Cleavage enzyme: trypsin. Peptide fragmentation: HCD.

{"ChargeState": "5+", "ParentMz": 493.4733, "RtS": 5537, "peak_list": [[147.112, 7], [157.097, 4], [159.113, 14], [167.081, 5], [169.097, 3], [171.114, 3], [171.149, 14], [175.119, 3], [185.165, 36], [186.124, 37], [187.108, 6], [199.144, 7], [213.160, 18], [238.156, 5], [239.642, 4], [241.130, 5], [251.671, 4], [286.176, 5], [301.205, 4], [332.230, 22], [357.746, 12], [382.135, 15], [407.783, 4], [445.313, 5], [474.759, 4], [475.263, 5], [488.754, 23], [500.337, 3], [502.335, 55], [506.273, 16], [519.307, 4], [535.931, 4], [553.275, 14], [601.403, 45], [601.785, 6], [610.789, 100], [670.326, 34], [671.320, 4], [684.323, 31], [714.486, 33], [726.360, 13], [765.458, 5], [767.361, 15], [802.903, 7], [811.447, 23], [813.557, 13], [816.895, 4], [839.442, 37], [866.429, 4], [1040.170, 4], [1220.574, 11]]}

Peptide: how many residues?
The peptide has 22 residues.

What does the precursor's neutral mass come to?
2462.330 Da, the result of (m/z minus 1.00728) times 5.

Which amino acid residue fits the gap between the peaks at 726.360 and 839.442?
Gap of 113.082 observed, consistent with residue mass 113.084 for leucine or isoleucine (L/I).

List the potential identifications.
TRTFYGLHEDFPSVVLVGLGKK
Match probability: 99%
Other possibilities: none close

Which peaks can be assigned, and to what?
{"y1": 147.11, "int. VG": 157.10, "int. SV-CO": 159.11, "int. SV-H2O": 169.10, "int. GL": 171.11, "int. VV-CO": 171.15, "int. VL-CO": 185.17, "int. GK": 186.12, "int. SV": 187.11, "int. VV": 199.14, "int. VL": 213.16, "b2-NH3": 241.13, "y5 2+": 251.67, "int. SVV": 286.18, "y6 2+": 301.21, "y3": 332.23, "y7 2+": 357.75, "int. HED": 382.14, "y4": 445.31, "b8 2+": 488.75, "y10 2+": 500.34, "y5": 502.34, "b4": 506.27, "b9 2+": 553.28, "y6": 601.40, "b10-H2O 2+": 601.79, "b10 2+": 610.79, "b11 2+": 684.32, "y7": 714.49, "b6": 726.36, "b13-H2O 2+": 767.36, "a7": 811.45, "y8": 813.56, "b14-H2O 2+": 816.90, "b7": 839.44, "b15-H2O 2+": 866.43, "b10": 1220.57}

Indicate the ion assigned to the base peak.
The identity of the m/z 610.789 peak is b10 2+: the first 10 residues (TRTFYGLHED), charge 2+.